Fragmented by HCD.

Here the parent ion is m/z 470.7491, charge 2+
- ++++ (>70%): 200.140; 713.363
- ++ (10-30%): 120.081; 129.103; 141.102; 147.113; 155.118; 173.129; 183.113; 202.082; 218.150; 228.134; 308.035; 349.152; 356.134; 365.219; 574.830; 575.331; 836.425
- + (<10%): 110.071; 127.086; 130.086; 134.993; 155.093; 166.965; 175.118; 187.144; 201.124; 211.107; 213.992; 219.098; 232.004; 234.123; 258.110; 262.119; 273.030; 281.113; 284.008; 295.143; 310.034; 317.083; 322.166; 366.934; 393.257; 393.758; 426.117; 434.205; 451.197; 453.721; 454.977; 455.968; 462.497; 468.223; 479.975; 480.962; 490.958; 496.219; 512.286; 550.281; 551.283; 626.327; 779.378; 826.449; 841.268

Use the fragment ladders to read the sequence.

Charge 2+ and m/z 470.7491 put the neutral mass of the precursor at 939.484 Da.

y series, read from the C-terminus, beginning at water plus a proton (19.018):
y1 147.113: +128.095 = K
y2 218.150: +71.037 = A
y3 365.219: +147.069 = F
y4 512.286: +147.067 = F
y5 626.327: +114.041 = N
y6 713.363: +87.036 = S
y7 826.449: +113.086 = L/I
Step from the final y ion to the whole peptide (MH+): 114.04 = N

The match is the peptide NISNFFAK. Its calculated mass is 939.481 Da. Note that the steps do not separate L from I.

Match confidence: confident
Peak identities: [(200.140, "a2"), (713.363, "y6"), (349.152, "int. SNF"), (202.082, "int. SN"), (365.219, "y3"), (147.113, "y1"), (218.150, "y2"), (129.103, "y1-H2O"), (120.081, "F immonium"), (228.134, "b2"), (512.286, "y4"), (626.327, "y5"), (130.086, "y1-NH3"), (496.219, "int. SNFF"), (826.449, "y7"), (201.124, "y2-NH3"), (262.119, "int. NF"), (234.123, "int. NF-CO"), (295.143, "int. FF"), (211.107, "b2-NH3")]